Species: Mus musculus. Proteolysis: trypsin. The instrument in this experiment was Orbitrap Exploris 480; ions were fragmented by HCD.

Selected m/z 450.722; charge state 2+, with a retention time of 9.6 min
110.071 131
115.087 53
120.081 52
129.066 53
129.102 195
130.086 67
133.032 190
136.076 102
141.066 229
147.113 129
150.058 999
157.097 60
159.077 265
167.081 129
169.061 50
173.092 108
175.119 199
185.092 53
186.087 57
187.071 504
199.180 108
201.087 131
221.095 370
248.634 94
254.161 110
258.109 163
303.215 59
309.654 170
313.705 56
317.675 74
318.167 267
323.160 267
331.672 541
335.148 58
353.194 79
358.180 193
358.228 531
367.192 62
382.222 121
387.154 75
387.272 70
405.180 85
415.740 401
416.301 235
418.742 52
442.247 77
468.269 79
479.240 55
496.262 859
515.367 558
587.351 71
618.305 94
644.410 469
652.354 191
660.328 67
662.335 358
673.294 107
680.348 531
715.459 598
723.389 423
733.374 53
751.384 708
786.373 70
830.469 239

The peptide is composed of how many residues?
The peptide has 8 residues.

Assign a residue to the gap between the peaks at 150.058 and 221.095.
Peak-to-peak difference 71.037; matches alanine (A), residue mass 71.037.

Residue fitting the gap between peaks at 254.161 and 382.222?
The peaks are 128.061 apart, matching glutamine (Q) with residue mass 128.059.

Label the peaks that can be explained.
150.058 → y1
221.095 → y2
248.634 → b4++
254.161 → b2
331.672 → b6-H2O++
367.192 → b7-H2O++
382.222 → b3
405.180 → y4
468.269 → a4
479.240 → b4-NH3
496.262 → b4
652.354 → a6
662.335 → b6-H2O
680.348 → b6
723.389 → a7
733.374 → b7-H2O
751.384 → b7

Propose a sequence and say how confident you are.
RPQNPSAM
Confidence: almost certain, 98%
Likely co-fragmented peptide: ADAEVLRK (2+, m/z 451.26): y1 147.113, b2 187.071, b3 258.109, y2 303.215, b4 387.154, y3 416.301, y4 515.367, y5 644.410, y7 830.469